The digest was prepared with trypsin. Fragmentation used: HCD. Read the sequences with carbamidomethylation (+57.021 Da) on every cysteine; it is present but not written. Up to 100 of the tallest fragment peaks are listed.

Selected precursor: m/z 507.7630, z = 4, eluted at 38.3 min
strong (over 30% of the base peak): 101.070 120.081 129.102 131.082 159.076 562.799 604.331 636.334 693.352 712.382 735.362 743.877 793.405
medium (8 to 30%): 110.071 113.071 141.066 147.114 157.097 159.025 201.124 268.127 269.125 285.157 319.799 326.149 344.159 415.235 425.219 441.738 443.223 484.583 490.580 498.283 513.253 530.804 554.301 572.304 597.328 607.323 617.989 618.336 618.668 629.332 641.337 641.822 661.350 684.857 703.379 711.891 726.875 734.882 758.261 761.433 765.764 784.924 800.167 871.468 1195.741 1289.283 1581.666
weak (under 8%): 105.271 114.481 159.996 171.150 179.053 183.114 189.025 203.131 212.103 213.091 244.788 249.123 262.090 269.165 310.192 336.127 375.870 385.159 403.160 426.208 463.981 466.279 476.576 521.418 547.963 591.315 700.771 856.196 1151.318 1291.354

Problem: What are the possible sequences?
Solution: GTQGVVTNFEIFRM(+15.99)REK
Reliability: confident, 99%

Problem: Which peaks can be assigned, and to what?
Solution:
- immonium Q, 101.07
- immonium F, 120.08
- y1-H2O, 129.10
- a2, 131.08
- b2-H2O, 141.07
- y1, 147.11
- int GV, 157.10
- b2, 159.08
- int VT-H2O, 183.11
- int VT, 201.12
- b3-H2O, 269.13
- int QGV, 285.16
- b4-H2O, 326.15
- b4, 344.16
- y3-NH3, 415.24
- b5-H2O, 425.22
- y6^2+, 441.74
- b5, 443.22
- y7-CH4SO^2+, 466.28
- y7^2+, 498.28
- y8^2+, 562.80
- y9-CH4SO^2+, 604.33
- y9^2+, 636.33
- y10^2+, 693.35
- y11-H2O^2+, 734.88
- y11-NH3^2+, 735.36
- y11^2+, 743.88
- y12^2+, 793.41
- y14^2+, 871.47

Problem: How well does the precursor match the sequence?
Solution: The mass error is -1.5 ppm, as the calculated m/z is 507.7637.

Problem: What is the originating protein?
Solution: Eukaryotic translation initiation factor 3 subunit B (EIF3B, P55884), residues 536 to 552.

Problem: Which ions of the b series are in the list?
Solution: b2, b4 and b5.

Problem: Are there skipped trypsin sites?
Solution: The missed-cleavage count is 2, with no cut after R13 and R15.